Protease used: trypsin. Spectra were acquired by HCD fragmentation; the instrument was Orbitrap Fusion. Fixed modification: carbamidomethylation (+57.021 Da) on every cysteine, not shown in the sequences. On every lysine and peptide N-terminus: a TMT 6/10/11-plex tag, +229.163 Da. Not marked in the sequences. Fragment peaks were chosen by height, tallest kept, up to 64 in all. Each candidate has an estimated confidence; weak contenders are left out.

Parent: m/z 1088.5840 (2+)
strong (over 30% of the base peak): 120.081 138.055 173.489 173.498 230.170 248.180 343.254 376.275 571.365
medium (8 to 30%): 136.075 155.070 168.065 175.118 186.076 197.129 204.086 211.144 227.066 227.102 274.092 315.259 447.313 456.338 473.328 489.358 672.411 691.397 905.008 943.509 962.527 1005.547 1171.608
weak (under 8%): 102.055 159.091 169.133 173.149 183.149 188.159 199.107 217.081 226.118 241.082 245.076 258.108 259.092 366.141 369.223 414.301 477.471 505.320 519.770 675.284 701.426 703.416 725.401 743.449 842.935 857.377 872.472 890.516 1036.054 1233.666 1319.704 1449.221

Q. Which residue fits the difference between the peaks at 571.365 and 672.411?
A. A residue mass of 101.048, that of threonine (T), matches the observed gap of 101.046.

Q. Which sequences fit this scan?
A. LLDTAFDLDAFKN[Deamidated]FS
Confidence: 98%
Alternatives: none close

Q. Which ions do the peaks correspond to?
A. 725.401 is y4; 872.472 is y5; 943.509 is y6; 1171.608 is y8; 343.254 is b1; 456.338 is b2; 571.365 is b3; 672.411 is b4; 743.449 is b5; 890.516 is b6; 1005.547 is b7; 1233.666 is b9; 905.008 is b12++; 962.527 is b13++; 1036.054 is b14++; 315.259 is a1; 691.397 is DAFK internal; 120.081 is immonium F; 230.170 is intact tag

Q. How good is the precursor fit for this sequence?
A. The expected m/z is 1088.5825, making the error +1.3 ppm.